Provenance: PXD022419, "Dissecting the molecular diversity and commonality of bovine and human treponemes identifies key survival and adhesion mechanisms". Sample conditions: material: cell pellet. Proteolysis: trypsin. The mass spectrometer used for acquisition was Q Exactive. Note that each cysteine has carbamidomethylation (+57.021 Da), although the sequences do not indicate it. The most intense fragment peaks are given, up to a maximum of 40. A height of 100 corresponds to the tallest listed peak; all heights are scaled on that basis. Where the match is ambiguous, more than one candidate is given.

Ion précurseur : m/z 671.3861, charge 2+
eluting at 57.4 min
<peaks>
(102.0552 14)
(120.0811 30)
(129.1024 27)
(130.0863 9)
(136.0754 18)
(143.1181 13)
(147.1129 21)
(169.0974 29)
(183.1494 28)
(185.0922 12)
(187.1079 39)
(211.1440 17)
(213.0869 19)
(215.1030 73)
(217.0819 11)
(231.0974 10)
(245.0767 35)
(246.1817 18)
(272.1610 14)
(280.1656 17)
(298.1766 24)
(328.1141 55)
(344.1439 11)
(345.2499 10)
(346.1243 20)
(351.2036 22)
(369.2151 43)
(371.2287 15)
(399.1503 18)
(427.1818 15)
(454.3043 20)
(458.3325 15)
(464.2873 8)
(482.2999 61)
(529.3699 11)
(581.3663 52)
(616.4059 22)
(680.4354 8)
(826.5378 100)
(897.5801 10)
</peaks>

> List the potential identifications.
VDETAPLSALVVK 99%

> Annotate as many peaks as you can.
y1 147.1129; y2 246.1817; y3 345.2499; y4 458.3325; y5 529.3699; y6 616.4059; y8 826.5378; y9 897.5801; b2 215.1030; b3 344.1439; y1-H2O 129.1024; y1-NH3 130.0863; b4-H2O 427.1818; a2 187.1079; internal LSA 272.1610; internal PLS-H2O 280.1656; internal PLS 298.1766; internal DET-H2O 328.1141; internal DET 346.1243; internal APLS 369.2151; internal SALV 371.2287; internal PLSAL 482.2999; internal PLSALV 581.3663; E immonium 102.0552

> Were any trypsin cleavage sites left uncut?
Missed sites: 0.

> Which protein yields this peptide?
Elongation factor G (fusA, A0A0B7GUM4, Treponema phagedenis), residues 295 to 307.

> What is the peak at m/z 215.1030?
The signal at m/z 215.1030 corresponds to b2, namely the first 2 residues (VD), charge 1+.